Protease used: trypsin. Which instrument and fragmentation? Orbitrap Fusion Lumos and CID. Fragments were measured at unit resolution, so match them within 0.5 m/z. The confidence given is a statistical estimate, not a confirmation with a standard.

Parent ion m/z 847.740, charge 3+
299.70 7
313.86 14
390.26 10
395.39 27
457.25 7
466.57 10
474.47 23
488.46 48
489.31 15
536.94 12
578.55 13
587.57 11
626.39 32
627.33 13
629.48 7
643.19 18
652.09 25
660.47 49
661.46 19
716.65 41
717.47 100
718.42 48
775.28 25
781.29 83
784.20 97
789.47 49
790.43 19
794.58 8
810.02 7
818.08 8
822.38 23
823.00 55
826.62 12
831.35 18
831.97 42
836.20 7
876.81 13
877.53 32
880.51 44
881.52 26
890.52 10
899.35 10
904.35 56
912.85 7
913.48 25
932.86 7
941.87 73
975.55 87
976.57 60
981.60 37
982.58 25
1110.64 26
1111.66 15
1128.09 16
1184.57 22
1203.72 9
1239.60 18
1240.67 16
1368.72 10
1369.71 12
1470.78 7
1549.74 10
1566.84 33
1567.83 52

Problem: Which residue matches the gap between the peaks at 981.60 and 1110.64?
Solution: The separation is 129.04, consistent with glutamate (E) at residue mass 129.04.

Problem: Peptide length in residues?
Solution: 18 residues long.

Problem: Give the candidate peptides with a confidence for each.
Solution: {"(+229.16)-C(+57.02)VHYWPTEEETYGPFQIR": "99%"}

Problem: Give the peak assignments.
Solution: 717.47 y6 | 784.20 y13^2 | 975.55 b5 | 781.29 b10^2 | 941.87 b13^2 | 976.57 b5 13C | 660.47 y5 | 789.47 b4 | 488.46 b5^2 | 718.42 y6 13C | 880.51 y7 | 716.65 b9^2 | 981.60 y8 | 1566.84 y13 | 626.39 b3 | 395.39 b4^2 | 881.52 y7 13C | 1110.64 y9 | 982.58 y8 13C | 652.09 b8^2 | 822.38 b11-18^2 | 790.43 b4 13C | 661.46 y5 13C | 831.35 b11^2 | 1239.60 y10 | 1240.67 y10 13C | 1111.66 y9 13C | 313.86 b3^2 | 627.33 b3 13C | 876.81 y14^2 | 536.94 b6^2 | 587.57 b7^2 | 1549.74 y13-17 | 1368.72 y11 | 390.26 b1 | 912.85 b12^2

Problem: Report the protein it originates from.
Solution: Tyrosine-protein phosphatase non-receptor type 7 (PTPN7, P35236), residues 204 to 221.

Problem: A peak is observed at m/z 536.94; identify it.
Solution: m/z 536.94 corresponds to b6^2, i.e. the first 6 residues (CVHYWP), charge 2+.